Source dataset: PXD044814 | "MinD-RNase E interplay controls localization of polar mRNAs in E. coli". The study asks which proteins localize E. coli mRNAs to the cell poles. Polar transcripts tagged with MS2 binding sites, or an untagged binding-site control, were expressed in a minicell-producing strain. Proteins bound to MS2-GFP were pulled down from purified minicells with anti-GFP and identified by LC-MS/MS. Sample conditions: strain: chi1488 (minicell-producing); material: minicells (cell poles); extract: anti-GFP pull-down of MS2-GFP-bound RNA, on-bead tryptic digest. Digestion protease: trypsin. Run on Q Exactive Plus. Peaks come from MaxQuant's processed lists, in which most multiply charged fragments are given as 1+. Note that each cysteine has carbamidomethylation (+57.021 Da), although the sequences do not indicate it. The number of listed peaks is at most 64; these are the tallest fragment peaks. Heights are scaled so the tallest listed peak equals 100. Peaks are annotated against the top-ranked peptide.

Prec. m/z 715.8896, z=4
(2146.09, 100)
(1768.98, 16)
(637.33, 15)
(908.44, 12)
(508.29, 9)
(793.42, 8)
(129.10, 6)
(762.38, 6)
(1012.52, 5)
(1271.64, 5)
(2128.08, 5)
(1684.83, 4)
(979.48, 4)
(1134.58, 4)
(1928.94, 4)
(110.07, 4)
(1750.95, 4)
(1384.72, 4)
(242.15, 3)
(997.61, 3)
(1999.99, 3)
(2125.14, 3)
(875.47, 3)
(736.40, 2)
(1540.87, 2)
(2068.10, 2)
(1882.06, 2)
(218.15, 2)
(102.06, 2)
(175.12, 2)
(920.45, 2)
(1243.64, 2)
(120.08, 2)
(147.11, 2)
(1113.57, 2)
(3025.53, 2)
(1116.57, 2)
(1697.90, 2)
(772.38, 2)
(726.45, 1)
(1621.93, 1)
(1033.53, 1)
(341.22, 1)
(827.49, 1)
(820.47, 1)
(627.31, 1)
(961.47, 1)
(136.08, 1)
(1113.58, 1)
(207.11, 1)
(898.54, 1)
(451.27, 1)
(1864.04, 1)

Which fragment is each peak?
175.12 -> y1 +R, 451.27 -> y3 +YL, 508.29 -> y4 +G, 637.33 -> y5 +E, 736.40 -> y6 +V, 793.42 -> y7 +G, 908.44 -> y8 +D, 979.48 -> y9 +A, 242.15 -> b3 +GAI, 341.22 -> b4 +V, 726.45 -> b8, 827.49 -> b9 +T, 898.54 -> b10 +A, 997.61 -> b11 +V, 1540.87 -> b17, 820.47 -> b18++ +V, 1768.98 -> b19 +E, 1882.06 -> b20 +L, 2125.14 -> b23 +ADG, 961.47 -> y9-H2O, 1621.93 -> b18-H2O, 1864.04 -> b20-H2O, 102.06 -> imm(E), 136.08 -> imm(Y)

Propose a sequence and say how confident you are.
1. GAIVTGKVTAVDAKGATVELADGVEGYLR - 0.99

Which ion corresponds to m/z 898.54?
m/z 898.54 = b10; the first 10 residues (GAIVTGKVTA), charge 1+.

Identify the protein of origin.
Small ribosomal subunit protein bS1 (rpsA, P0AG69), residues 451 to 479.